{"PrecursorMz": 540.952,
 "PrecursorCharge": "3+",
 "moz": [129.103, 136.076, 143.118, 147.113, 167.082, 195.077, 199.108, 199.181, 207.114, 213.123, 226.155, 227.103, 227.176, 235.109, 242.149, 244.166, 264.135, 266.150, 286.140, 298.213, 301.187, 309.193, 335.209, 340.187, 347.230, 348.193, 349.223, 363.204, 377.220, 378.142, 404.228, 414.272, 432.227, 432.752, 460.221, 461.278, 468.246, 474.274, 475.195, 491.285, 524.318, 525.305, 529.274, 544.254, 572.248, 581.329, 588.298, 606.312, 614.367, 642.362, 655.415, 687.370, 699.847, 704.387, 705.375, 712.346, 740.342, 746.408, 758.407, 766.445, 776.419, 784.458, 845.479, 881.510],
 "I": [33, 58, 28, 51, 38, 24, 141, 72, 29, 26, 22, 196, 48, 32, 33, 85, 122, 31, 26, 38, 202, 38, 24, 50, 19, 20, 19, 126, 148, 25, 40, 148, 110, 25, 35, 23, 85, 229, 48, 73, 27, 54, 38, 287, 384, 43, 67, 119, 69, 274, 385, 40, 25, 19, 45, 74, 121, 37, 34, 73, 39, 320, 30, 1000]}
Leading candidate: LPS[Phospho]PPPAPEIQIGPK (confidence 0.90)
Modifications: phosphorylation on S3
Theoretical neutral mass: 1619.8324 Da
Intensity explained: 75%
Backbone bonds with an ion: 10 of 14
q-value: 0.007
Neutral mass: 1619.834 Da
Order not shown by the fragments: L1-S3, P6-A7, I10-Q11
Assigned peaks: {"881.510": "y8", "655.415": "y6", "572.248": "b5", "784.458": "y7", "544.254": "a5", "642.362": "b7-98", "474.274": "b5-98", "301.187": "y3", "227.103": "int PE", "377.220": "b4-98", "414.272": "y4", "199.108": "int PE-28", "363.204": "int PPPA", "740.342": "b7", "468.246": "int PEIQ", "244.166": "y2", "712.346": "a7", "766.445": "y7-18", "525.305": "y10^2", "147.113": "y1", "340.187": "int PEI", "475.195": "b4", "581.329": "int PEIQI", "242.149": "int IQ", "129.103": "y1-18", "266.150": "int PPA", "378.142": "b3", "226.155": "y2-18"}

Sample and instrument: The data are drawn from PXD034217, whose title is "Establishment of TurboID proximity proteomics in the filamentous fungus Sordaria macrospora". Organism(s): Sordaria macrospora. Conditions of this sample: material: mycelium; medium: Sordaria Westergaard's medium with 50 nM biotin and 40 mg/L arginine; time: 4 days growth; treatment: biotin boost 10 µM, 30 min; extract: biotin affinity purification (Strep-Tactin). The proteins were cleaved with trypsin. Instrument used: Q Exactive HF. The peak lists were processed by MaxQuant, which moves fragments of known charge to their 1+ m/z.